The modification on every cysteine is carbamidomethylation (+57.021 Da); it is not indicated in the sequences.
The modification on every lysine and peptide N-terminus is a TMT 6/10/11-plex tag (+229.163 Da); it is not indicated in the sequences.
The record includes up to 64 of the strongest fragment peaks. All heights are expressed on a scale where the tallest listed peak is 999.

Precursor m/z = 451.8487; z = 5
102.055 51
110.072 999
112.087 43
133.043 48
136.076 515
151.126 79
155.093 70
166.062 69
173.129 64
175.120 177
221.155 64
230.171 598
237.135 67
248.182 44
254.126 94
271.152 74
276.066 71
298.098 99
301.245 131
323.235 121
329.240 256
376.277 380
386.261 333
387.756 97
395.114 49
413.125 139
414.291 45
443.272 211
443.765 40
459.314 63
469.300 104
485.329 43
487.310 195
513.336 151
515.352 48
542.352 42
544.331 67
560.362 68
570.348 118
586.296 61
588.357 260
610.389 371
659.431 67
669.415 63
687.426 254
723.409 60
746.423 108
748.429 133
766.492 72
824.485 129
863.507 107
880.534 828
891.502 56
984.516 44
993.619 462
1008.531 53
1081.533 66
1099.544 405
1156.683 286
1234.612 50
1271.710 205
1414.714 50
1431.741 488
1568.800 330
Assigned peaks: 376.277 = y1 +K; 513.336 = y2 +H; 610.389 = y3 +P; 766.492 = y4 +R; 880.534 = y5 +N; 993.619 = y6 +L; 1156.683 = y7 +Y; 1271.710 = y8 +D; 1431.741 = y9 +C; 1568.800 = y10 +H; 329.240 = b1 +V; 386.261 = b2 +G; 487.310 = b3 +T; 588.357 = b4 +T; 687.426 = b5 +V; 824.485 = b6 +H; 984.516 = b7 +C; 1099.544 = b8 +D; 863.507 = y5-NH3; 1414.714 = y9-NH3; 469.300 = b3-H2O; 570.348 = b4-H2O; 669.415 = b5-H2O; 1081.533 = b8-H2O; 301.245 = a1; 459.314 = a3; 560.362 = a4; 659.431 = a5; 237.135 = internal VH; 271.152 = internal NR; 276.066 = internal CD; 298.098 = internal HC; 413.125 = internal HCD; 110.072 = imm. H; 112.087 = imm. R-NH3; 133.043 = imm. C(cam); 136.076 = imm. Y; 230.171 = whole tag
Possible sequences:
  VGTTVHCDYLNRPHK, secure, 99%
Bond coverage: 14 of 14
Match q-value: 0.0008
Species: Homo sapiens

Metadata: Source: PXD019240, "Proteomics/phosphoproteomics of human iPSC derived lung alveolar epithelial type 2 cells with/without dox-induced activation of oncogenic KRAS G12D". The sample is from Homo sapiens. Recorded for this sample: strain: iPSC line with NKX2-1 GFP and SFTPC tdTomato reporters; material: iPSC-derived alveolar epithelial type 2 cells; genotype: doxycycline-inducible KRAS G12D in AAVS1; extract: whole proteome; tmt mix: doxycycline vs vehicle. The proteins had been digested by trypsin. The measurements were made on Q Exactive HF-X. Processing: isotope clusters collapsed and converted to charge 1; other peaks left as measured.